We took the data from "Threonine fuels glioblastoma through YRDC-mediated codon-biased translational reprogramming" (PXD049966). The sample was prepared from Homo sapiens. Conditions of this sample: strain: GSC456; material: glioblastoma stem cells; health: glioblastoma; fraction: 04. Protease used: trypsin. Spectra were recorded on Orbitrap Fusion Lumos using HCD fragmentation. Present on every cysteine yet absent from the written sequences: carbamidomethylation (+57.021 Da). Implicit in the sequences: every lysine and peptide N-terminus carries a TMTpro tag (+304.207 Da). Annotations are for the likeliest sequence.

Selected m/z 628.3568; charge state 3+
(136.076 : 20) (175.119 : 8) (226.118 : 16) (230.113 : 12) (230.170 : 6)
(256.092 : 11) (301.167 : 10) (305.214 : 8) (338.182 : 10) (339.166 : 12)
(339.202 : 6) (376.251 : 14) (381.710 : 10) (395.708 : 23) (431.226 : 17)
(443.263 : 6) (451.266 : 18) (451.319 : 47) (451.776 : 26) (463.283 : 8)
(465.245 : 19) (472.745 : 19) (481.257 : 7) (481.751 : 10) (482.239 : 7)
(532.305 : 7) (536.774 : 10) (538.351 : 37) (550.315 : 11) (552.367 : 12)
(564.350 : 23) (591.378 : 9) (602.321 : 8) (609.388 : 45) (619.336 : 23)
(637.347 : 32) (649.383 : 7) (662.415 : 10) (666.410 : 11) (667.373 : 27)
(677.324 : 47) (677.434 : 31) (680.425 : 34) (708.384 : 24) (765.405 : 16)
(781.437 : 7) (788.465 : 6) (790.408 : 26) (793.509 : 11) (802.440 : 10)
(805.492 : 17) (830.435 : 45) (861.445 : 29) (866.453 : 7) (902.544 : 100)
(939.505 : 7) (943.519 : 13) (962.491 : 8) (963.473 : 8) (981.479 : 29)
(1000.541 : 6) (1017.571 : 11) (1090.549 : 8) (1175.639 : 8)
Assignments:
| m/z | ion |
|---|---|
| 451.319 | y1 +K |
| 552.367 | y2 +T |
| 609.388 | y3 +G |
| 680.425 | y4 +A |
| 793.509 | y5 +L |
| 465.245 | b1 +C |
| 677.324 | b3 +PD |
| 790.408 | b4 +I |
| 861.445 | b5 +A |
| 962.491 | b6 +T |
| 1090.549 | b7 +Q |
| 591.378 | y3-18 |
| 662.415 | y4-18 |
| 230.113 | int. AGT |
| 305.214 | intact tag |
Peptide: CPDIATQLAGTK (99%)
Elemental formula: C69[13C]14H141N17[15N]4O25S; Theoretical neutral mass: 1882.0479 Da; Precursor error: +0.3 ppm; Protein match: Glutathione synthetase (GSS, P48637); Residues: 294-305; Precursor neutral mass: 1882.049 Da; Order not fixed by the main ion series: P2-D3